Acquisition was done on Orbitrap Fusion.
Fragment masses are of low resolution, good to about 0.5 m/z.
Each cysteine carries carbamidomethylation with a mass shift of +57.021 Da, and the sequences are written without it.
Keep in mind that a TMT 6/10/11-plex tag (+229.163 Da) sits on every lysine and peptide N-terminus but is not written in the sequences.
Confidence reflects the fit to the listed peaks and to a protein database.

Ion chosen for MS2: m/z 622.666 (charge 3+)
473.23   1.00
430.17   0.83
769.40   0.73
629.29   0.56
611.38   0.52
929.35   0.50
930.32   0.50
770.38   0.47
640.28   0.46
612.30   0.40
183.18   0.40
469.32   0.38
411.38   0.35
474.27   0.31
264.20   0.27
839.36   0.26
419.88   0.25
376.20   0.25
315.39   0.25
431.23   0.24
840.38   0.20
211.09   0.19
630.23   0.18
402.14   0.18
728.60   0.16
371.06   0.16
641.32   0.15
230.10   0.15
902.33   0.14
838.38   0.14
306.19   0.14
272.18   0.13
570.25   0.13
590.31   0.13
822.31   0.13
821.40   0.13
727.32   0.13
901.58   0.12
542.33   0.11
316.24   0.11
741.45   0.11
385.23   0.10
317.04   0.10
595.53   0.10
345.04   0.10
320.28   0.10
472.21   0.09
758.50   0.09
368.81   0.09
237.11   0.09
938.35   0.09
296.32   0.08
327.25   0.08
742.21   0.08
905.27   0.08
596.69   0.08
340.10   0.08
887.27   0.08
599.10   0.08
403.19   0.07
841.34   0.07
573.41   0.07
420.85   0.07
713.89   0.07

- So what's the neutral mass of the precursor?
  Using (m/z − 1.00728) × 3, the mass is 1864.976 Da.

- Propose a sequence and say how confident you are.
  {"SIPLECPLSS[Phospho]PK": "very likely, 85%", "SIPLECPLS[Phospho]SPK": "long shot, 10%"}
Same sequence; the site is what is uncertain.

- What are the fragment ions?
  y2 (473.23), b2 (430.17), b5 (769.40), y4-H3PO4 (629.29), b6 (929.35), b5 M+1 (770.38), y3 (640.28), y6++ (469.32), y2 M+1 (474.27), y1 (376.20), b2 M+1 (431.23), y5 (840.38), y4-H3PO4 M+1 (630.23), a2 (402.14), y3 M+1 (641.32), b8++ (570.25), precursor-H3PO4+++ (590.31), y5-H2O (822.31), y4 (727.32), y3-H3PO4 (542.33), y2++ (237.11), y5 M+1 (841.34)